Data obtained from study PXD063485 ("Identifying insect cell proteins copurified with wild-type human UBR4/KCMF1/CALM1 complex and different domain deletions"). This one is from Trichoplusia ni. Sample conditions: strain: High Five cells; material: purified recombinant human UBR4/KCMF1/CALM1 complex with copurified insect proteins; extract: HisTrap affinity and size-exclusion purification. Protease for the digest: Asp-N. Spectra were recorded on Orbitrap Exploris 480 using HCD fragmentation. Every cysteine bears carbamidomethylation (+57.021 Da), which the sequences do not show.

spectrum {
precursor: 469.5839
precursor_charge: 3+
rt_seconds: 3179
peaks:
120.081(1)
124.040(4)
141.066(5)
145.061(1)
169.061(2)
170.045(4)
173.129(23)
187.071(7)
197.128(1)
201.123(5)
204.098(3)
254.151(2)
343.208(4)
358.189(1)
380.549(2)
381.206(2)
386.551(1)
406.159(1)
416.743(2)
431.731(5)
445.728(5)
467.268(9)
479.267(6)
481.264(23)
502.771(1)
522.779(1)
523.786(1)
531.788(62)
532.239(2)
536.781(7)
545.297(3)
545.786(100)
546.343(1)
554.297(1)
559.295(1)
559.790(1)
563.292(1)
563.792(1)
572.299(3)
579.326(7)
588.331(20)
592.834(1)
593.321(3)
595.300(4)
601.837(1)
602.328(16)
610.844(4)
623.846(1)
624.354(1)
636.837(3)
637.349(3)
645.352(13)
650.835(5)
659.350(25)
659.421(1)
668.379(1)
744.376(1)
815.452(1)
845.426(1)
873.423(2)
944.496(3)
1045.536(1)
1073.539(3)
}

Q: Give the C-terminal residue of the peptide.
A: Alanine, A.

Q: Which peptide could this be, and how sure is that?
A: SITRARFEELNA - near certain, 99%

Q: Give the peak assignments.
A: 120.081 = Imm-F | 173.129 = a2 | 187.071 = y2-NH3 | 201.123 = b2 | 204.098 = y2 | 343.208 = b6 2+ | 406.159 = int(FEE) | 416.743 = b7 2+ | 481.264 = b8 2+ | 536.781 = b9-H2O 2+ | 545.786 = b9 2+ | 593.321 = b10-H2O 2+ | 595.300 = y10-NH3 2+ | 602.328 = b10 2+ | 650.835 = b11-NH3 2+ | 659.350 = b11 2+ | 668.379 = b6-NH3 | 815.452 = b7-NH3 | 944.496 = b8-NH3 | 1073.539 = b9-NH3